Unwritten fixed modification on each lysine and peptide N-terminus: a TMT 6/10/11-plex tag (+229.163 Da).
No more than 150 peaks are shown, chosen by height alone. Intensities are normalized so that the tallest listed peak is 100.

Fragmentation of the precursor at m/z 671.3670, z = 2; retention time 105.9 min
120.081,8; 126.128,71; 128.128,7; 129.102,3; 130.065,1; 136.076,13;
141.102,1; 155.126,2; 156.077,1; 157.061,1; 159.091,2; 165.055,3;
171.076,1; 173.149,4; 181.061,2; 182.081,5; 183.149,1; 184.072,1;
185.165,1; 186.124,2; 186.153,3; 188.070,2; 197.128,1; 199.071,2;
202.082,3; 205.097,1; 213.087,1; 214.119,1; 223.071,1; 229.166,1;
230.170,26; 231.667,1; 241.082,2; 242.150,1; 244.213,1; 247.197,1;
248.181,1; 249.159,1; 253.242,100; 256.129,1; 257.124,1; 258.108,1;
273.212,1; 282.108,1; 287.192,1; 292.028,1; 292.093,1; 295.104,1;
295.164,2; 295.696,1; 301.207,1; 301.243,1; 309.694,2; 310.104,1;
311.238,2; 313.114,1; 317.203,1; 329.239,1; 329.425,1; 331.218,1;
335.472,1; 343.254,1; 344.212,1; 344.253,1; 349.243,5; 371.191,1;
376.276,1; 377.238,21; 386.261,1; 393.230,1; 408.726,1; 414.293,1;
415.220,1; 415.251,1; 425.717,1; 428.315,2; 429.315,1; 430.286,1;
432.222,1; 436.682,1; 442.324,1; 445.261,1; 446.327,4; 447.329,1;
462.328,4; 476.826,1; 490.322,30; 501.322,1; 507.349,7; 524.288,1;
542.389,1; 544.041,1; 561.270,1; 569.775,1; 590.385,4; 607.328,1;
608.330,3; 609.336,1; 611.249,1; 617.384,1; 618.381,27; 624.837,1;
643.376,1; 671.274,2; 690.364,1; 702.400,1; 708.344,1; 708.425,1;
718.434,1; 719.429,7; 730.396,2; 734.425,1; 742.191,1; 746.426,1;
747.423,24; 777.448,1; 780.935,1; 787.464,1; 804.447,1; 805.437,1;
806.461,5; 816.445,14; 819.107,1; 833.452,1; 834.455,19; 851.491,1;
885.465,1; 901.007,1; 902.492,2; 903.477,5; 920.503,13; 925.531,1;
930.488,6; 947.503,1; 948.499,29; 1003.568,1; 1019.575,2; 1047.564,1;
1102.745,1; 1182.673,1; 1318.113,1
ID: FLQESNVLY, probability 99%
Molecular formula: C60[13C]4H97N12[15N]O18
Error: +1.1 ppm
Intensity explained: 63%
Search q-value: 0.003
Termini: one end was not made by the enzyme
Order taken from the database: none
Assignments:
- Imm-F, 120.081
- reporter ion, 126.128
- reporter ion, 128.128
- Imm-Y, 136.076
- y1+, 182.081
- internal SN-H2O, 184.072
- internal NV-CO, 186.124
- internal SN, 202.082
- internal NV, 214.119
- cleaved tag, 230.170
- internal LQ, 242.150
- internal QE, 258.108
- y2+, 295.164
- a1+, 349.243
- internal LQE, 371.191
- b1+, 377.238
- a2+, 462.328
- b2+, 490.322
- a3+, 590.385
- b3+, 618.381
- a4+, 719.429
- b4-NH3+, 730.396
- b4+, 747.423
- a5+, 806.461
- b5-H2O+, 816.445
- b5+, 834.455
- a6+, 920.503
- b6-H2O+, 930.488
- b6+, 948.499
- a7+, 1019.575
- b7+, 1047.564

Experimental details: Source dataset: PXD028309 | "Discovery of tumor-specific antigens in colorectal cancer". The sample under study is from Homo sapiens. Proteolytic enzyme: trypsin. Instrument | Orbitrap Exploris 480.